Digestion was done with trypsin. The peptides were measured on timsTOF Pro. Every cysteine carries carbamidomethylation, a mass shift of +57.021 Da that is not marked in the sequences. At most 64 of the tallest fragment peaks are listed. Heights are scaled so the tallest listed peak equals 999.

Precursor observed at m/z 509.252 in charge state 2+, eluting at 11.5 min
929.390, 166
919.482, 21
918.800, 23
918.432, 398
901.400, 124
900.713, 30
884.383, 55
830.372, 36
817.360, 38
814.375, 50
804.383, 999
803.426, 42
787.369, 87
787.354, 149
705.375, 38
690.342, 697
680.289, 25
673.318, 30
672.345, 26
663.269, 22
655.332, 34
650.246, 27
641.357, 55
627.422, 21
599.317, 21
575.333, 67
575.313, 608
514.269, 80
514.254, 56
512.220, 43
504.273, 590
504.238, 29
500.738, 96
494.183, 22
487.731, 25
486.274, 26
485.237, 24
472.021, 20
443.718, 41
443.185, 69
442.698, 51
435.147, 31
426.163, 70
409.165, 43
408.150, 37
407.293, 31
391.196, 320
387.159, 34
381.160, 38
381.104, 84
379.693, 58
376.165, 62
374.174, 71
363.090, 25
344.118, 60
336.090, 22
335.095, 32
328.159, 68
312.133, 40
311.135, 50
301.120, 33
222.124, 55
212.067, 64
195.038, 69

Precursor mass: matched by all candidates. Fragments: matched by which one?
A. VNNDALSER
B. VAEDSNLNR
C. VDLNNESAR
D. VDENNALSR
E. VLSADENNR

A, that is, VNNDALSER. Ion matches (b and y): 8 for A, 1 for B, 1 for C, 1 for D and 1 for E.

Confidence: 0.99
Marked peaks: 391.196 y3, 504.273 y4, 575.313 y5, 690.342 y6, 804.383 y7, 918.432 y8, 328.159 b3, 443.185 b4, 374.174 y3-NH3, 486.274 y4-H2O, 673.318 y6-NH3, 787.354 y7-NH3, 901.400 y8-NH3, 311.135 b3-NH3, 426.163 b4-NH3, 500.738 parent-NH3 2+, 344.118 int NND